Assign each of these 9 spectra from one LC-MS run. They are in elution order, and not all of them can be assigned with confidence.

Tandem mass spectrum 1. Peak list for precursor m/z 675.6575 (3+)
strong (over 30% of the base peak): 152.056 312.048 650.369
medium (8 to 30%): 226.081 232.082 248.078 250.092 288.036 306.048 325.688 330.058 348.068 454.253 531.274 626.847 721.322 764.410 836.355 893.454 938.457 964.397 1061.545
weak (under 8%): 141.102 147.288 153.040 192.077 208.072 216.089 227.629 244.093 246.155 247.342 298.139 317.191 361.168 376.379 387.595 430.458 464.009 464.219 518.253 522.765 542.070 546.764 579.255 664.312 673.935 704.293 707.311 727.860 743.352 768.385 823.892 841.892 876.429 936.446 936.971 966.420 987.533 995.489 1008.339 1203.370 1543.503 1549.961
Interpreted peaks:
246.155 y2 +AR
317.191 y3 +A
454.253 y4 +H
227.629 y4^2+
650.369 y6 +PV
325.688 y6^2+
764.410 y7 +N
893.454 y8 +E
1061.545 y10 +PA
531.274 y10^2+
244.093 b2 +[Formyl]-SQ
579.255 b5 +PTH
707.311 b6 +Q
836.355 b7 +E
964.397 b8 +Q
876.429 y8-17
522.765 y10-17^2+
226.081 b2-18
298.139 internal PAE
464.219 internal QPTH
721.322 internal PTHQEQ
What it could be:
* [Formyl]-SQPTHQEQPAENPVHAAR: very likely
Formula: C84H129N29O30; Matched intensity: 36%; Order not fixed by the main ion series: S1-Q2, P3-H5, P9-A10, P13-V14, A17-R18

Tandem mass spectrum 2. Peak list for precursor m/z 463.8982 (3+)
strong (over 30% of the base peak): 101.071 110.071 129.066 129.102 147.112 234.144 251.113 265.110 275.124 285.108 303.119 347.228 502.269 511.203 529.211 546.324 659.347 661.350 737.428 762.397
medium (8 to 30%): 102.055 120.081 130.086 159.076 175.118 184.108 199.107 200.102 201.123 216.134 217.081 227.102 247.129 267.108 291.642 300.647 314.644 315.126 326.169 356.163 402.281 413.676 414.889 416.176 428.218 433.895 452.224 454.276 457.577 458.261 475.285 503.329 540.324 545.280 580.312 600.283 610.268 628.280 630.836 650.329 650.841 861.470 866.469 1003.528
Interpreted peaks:
147.112 y1 +K
234.144 y2 +S
347.228 y3 +I
475.285 y4 +Q
546.324 y5 +A
661.350 y6 +D
762.397 y7 +T
861.470 y8 +V
303.119 b2 +[Formyl]-HH
529.211 b4 +PE
265.110 b4^2+
628.280 b5 +V
314.644 b5^2+
129.102 y1-18
130.086 y1-17
216.134 y2-18
458.261 y4-17
285.108 b2-18
511.203 b4-18
610.268 b5-18
356.163 b6-18^2+
413.676 b7-18^2+
275.124 a2
600.283 a5
199.107 internal PE-28
200.102 internal AQ
201.123 internal VT
217.081 internal TD
227.102 internal PE
326.169 internal PEV
416.176 internal TDAQ
101.071 immonium Q
102.055 immonium E
110.071 immonium H
What it could be:
* [Formyl]-HHPEVTDAQISK: very likely
Formula: C59H92N18O21; Matched intensity: 64%; Order not fixed by the main ion series: H1-H2, P3-E4

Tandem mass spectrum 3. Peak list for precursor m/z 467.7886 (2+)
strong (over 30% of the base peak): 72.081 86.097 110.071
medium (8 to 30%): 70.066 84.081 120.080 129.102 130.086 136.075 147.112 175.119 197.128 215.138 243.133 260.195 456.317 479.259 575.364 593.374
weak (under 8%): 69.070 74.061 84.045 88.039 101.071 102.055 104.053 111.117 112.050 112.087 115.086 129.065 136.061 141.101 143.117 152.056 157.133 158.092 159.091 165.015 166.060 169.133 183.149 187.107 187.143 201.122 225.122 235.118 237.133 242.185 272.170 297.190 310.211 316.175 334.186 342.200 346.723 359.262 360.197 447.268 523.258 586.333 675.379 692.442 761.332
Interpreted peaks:
147.112 y1 +K
260.195 y2 +L
359.262 y3 +V
456.317 y4 +P
593.374 y5 +H
297.190 y5^2+
692.442 y6 +V
346.723 y6^2+
243.133 b2 +[Formyl]-TI
342.200 b3 +V
479.259 b4 +H
675.379 b6 +PV
129.102 y1-18
130.086 y1-17
242.185 y2-18
225.122 b2-18
102.055 a1
215.138 a2
169.133 internal PV-28
197.128 internal PV
235.118 internal HP
237.133 internal VH
310.211 internal PVL
334.186 internal VHP
447.268 internal IVHP
70.066 immonium P
72.081 immonium V
74.061 immonium T
84.081 immonium K-17
86.097 immonium L/I
110.071 immonium H
What it could be:
* [Formyl]-TIVHPVLK: very likely
Formula: C44H75N11O11; Matched intensity: 74%; Order not fixed by the main ion series: T1-I2

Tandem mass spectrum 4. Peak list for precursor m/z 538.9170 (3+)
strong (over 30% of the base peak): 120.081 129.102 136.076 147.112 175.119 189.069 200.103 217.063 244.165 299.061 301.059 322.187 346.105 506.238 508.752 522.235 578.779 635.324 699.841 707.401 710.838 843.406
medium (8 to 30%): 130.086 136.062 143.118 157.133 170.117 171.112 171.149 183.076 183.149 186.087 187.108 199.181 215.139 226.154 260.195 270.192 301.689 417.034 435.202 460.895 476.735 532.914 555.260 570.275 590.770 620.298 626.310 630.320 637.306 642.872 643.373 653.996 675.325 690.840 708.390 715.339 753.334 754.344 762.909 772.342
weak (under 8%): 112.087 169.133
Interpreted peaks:
175.119 y1 +R
435.202 y3 +ME
506.238 y4 +A
772.342 y6 +HE
522.235 y8^2+ +RD
578.779 y9^2+ +I
635.324 y10^2+ +I
699.841 y11^2+ +E
217.063 b2 +[Formyl]-GM
346.105 b3 +E
843.406 b7
555.260 b9^2+ +HE
590.770 b10^2+ +A
570.275 y9-17^2+
626.310 y10-18^2+
690.840 y11-18^2+
189.069 a2
532.914 p-18^3+
270.192 internal IR
112.087 immonium R-17
What it could be:
* [Formyl]-GMEIIRDHEAMER: likely

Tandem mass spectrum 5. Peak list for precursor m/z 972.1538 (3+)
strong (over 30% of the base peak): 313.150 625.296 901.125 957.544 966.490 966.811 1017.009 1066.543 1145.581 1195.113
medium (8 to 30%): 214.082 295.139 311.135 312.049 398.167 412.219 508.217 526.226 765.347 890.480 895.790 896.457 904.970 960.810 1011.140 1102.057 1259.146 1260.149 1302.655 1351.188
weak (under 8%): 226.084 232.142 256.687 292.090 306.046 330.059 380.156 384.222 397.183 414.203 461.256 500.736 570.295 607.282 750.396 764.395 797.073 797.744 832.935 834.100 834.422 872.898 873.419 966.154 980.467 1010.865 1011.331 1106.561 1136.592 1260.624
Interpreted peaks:
957.544 y9
832.935 y15^2+
904.970 y17^2+ +GS
1017.009 y19^2+ +SH
1066.543 y20^2+ +V
1102.057 y21^2+ +A
1145.581 y22^2+ +S
1195.113 y23^2+ +V
1259.146 y24^2+ +Q
1302.655 y25^2+ +S
1351.188 y26^2+ +P
901.125 y26^3+
214.082 b2 +[Formyl]-GQ
311.135 b3 +P
398.167 b4 +S
526.226 b5 +Q
625.296 b6 +V
896.457 y17-17^2+
380.156 b4-18
508.217 b5-18
607.282 b6-18
765.347 b8-18
966.154 p-18^3+
295.139 internal QPS-18
313.150 internal QPS
384.222 internal GINV
412.219 internal PSQV
What it could be:
* [Formyl]-GQPSQVSAVSHGSSTTRFDGINVINTAR: toss-up

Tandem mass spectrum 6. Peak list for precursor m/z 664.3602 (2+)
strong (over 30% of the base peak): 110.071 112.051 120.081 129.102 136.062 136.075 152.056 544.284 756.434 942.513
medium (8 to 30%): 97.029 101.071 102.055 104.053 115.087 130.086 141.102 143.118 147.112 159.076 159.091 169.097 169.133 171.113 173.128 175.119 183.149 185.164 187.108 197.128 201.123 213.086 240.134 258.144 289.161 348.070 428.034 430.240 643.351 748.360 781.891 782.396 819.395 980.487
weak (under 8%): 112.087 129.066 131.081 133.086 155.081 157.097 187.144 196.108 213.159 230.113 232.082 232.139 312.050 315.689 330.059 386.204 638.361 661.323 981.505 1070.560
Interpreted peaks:
175.119 y1 +R
232.139 y2 +G
430.240 y4 +PT
544.284 y5 +N
643.351 y6 +V
756.434 y7 +L
942.513 y8 +W
258.144 b2 +KT[Formyl]
386.204 b3 +Q
240.134 b2-18
101.071 immonium Q
112.087 immonium R-17
159.091 immonium W
What it could be:
* KT[Formyl]QWLVNPTGR: likely
* [Formyl]-KTQWLVNPTGR: long shot
* K[Formyl]TQWLVNPTGR: long shot
The doubt is over which residue is modified.

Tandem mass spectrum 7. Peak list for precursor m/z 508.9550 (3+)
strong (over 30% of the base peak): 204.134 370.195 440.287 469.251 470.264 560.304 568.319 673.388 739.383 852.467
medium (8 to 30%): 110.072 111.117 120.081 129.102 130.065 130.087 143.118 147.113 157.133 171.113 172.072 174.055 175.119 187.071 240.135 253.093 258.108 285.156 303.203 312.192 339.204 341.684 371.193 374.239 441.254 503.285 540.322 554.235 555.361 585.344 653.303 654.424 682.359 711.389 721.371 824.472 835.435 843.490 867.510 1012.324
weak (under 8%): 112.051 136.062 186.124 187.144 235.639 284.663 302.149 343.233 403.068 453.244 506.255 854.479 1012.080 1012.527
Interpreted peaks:
147.113 y1 +K
204.134 y2 +G
303.203 y3 +V
374.239 y4 +A
503.285 y5 +E
560.304 y6 +G
673.388 y7 +L
843.490 y9 +GL
469.251 b5
568.319 b6 +V
284.663 b6^2+
682.359 b7 +N
341.684 b7^2+
739.383 b8 +G
370.195 b8^2+
852.467 b9 +L
129.102 y1-18
130.087 y1-17
186.124 y2-18
470.264 y10-18^2+
721.371 b8-18
835.435 b9-17
441.254 a5
540.322 a6
711.389 a8
824.472 a9
143.118 internal AV-28
171.113 internal AV
172.072 internal NG
187.071 internal GE
258.108 internal GEA
285.156 internal AVN
371.193 internal LGEA
What it could be:
* [Formyl]-RGVGAVNGLLGEAVGK: toss-up

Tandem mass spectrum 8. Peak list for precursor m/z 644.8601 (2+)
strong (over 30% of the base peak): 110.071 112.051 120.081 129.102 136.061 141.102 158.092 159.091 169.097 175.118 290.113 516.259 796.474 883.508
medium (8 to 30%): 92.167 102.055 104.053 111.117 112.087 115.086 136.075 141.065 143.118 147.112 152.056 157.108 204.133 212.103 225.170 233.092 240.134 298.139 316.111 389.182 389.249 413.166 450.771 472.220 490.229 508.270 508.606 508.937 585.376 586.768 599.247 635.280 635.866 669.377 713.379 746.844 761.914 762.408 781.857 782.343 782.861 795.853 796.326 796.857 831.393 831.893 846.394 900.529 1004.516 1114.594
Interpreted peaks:
175.118 y1 +R
900.529 y8
450.771 y8^2+
233.092 b2 +[Formyl]-GF
290.113 b3 +G
389.182 b4 +V
490.229 b5 +T
1114.594 b11
157.108 y1-18
158.092 y1-17
669.377 y6-17
883.508 y8-17
472.220 b5-18
112.087 immonium R-17
120.081 immonium F
What it could be:
* [Formyl]-GFGVTLGNALRR: toss-up

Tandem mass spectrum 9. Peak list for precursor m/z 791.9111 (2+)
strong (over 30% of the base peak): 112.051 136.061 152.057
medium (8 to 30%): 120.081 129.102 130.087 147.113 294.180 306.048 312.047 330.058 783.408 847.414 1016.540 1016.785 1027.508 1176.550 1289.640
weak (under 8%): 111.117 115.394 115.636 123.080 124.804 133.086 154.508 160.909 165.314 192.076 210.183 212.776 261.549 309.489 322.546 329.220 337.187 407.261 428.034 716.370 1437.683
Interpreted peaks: no ion series assigned
What it could be: no confident match

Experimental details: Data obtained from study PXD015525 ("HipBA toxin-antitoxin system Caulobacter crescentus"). The sample originates from Caulobacter vibrioides NA1000. Conditions of this sample: strain: NA1000; material: cells; genotype: wild type; time: exponential phase; medium: PYE; extract: SCX fraction, IMAC phosphopeptide enrichment. The proteins were cleaved with trypsin. The mass spectrometer used was Q Exactive, with HCD as the fragmentation method.